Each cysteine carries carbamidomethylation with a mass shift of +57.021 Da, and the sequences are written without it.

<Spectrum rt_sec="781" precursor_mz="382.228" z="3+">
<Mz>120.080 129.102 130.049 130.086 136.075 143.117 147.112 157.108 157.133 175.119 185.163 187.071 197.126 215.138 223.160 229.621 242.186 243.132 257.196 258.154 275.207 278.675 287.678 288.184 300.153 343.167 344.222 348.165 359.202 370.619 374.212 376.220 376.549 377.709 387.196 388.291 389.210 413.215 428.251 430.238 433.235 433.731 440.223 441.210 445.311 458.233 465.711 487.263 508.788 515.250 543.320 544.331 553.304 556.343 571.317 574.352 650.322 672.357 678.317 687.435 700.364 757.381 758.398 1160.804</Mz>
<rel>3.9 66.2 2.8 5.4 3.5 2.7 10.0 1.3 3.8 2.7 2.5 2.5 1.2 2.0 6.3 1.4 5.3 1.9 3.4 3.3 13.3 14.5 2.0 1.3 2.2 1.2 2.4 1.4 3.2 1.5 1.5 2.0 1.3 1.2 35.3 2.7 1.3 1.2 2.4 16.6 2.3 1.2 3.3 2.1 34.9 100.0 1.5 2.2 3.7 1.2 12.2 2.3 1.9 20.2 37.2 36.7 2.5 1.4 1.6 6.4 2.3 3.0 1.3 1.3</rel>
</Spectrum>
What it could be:
- RTEALEGLKK	0.99
Modifications: none | Elemental formula: C49H89N15O16 | Intensity explained: 89% | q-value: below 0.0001 | Organism: Caenorhabditis elegans | Observed mass: 1143.662 Da | Residues the ladder does not order: R1-T2
Assigned peaks: 147.112 is y1; 275.207 is y2; 388.291 is y3; 445.311 is y4; 223.160 is y4(2+); 574.352 is y5; 287.678 is y5(2+); 687.435 is y6; 344.222 is y6(2+); 258.154 is b2; 387.196 is b3; 458.233 is b4; 229.621 is b4(2+); 571.317 is b5; 700.364 is b6; 757.381 is b7; 129.102 is y1-H2O; 130.086 is y1-NH3; 257.196 is y2-H2O; 556.343 is y5-H2O; 278.675 is y5-H2O(2+); 440.223 is b4-H2O; 441.210 is b4-NH3; 553.304 is b5-H2O; 359.202 is a3; 430.238 is a4; 543.320 is a5; 376.220 is p-H2O(3+); 376.549 is p-NH3(3+); 187.071 is internal EG; 215.138 is internal LE-CO; 242.186 is internal LK; 243.132 is internal LE; 300.153 is internal LEG; 428.251 is internal EGLK

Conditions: Species: Caenorhabditis elegans. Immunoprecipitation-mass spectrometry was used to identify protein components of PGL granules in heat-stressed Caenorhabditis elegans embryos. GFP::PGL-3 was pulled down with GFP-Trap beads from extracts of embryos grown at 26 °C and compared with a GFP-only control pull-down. Recorded for this sample: material: embryos; treatment: heat stress (26 °C); extract: GFP-Trap immunoprecipitation. Peptides were generated by digestion with trypsin. Instrument used: Orbitrap Exploris 480. Fragmentation used: HCD.